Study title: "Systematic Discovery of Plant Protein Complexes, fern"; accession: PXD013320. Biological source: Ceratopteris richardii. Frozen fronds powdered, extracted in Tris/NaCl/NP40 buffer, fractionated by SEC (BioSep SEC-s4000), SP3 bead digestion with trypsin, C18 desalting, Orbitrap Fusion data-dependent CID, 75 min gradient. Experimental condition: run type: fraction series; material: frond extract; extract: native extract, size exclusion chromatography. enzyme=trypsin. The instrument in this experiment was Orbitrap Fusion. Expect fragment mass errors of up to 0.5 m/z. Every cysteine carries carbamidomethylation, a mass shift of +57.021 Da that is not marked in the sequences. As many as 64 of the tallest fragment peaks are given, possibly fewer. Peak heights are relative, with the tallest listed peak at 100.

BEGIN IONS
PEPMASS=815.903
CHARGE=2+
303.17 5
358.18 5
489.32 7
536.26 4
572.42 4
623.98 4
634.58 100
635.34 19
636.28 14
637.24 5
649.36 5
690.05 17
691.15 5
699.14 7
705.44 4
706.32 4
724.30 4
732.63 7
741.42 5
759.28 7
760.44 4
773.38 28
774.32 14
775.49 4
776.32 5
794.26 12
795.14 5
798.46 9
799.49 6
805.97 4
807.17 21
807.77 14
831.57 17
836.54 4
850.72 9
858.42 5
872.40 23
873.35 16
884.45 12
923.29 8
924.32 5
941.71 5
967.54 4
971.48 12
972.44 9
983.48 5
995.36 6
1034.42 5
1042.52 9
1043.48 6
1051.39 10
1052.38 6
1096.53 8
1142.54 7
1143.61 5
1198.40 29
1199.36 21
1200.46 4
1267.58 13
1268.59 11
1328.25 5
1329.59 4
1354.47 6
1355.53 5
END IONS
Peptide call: SFEPQAVVHFGEQR 99%
Calculated mass: 1629.7900 Da
Matched intensity: 53%
Protein: NAD-dependent epimerase/dehydratase domain-containing protein (KP509_17G082800, A0A8T2SW21)
Taxon: Ceratopteris richardii
Neutral mass: 1629.791 Da
Peaks accounted for:
y2: 303.17
y11++: 634.58
y5: 636.28
y5 13C: 637.24
y12-H2O++: 690.05
b7-H2O: 741.42
b7: 759.28
b7 13C: 760.44
y6: 773.38
y6 13C: 774.32
precursor-H2O++: 807.17
b8: 858.42
y7: 872.40
y7 13C: 873.35
a9: 967.54
y8: 971.48
y8 13C: 972.44
b9: 995.36
y9: 1042.52
y9 13C: 1043.48
b10: 1142.54
b10 13C: 1143.61
y11: 1267.58
y11 13C: 1268.59